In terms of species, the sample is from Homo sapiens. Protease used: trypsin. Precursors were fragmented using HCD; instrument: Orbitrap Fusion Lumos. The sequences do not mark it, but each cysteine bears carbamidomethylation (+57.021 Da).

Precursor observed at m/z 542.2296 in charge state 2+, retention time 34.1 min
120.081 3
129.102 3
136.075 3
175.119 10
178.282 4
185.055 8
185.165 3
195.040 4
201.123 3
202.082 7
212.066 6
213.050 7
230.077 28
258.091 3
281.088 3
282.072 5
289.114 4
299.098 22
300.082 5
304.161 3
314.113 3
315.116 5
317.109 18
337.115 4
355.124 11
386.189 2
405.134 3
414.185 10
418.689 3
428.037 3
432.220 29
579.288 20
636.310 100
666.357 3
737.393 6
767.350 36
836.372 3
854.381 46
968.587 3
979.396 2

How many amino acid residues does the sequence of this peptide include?
Its length is 10 residues.

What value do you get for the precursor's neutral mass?
The m/z less the proton mass (1.00728), all multiplied by 2, is 1082.445 Da.

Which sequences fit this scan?
DNSMGFGAER, probability 0.99

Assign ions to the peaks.
175.12 y1; 304.16 y2; 432.22 y4; 579.29 y5; 636.31 y6; 767.35 y7; 854.38 y8; 230.08 b2; 317.11 b3; 836.37 y8-H2O; 418.69 y8-H2O 2+; 212.07 b2-H2O; 213.05 b2-NH3; 299.10 b3-H2O; 300.08 b3-NH3; 202.08 a2; 289.11 a3; 120.08 immonium F

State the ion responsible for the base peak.
The ion y6 accounts for m/z 636.310: the last 6 residues (GFGAER), charge 1+.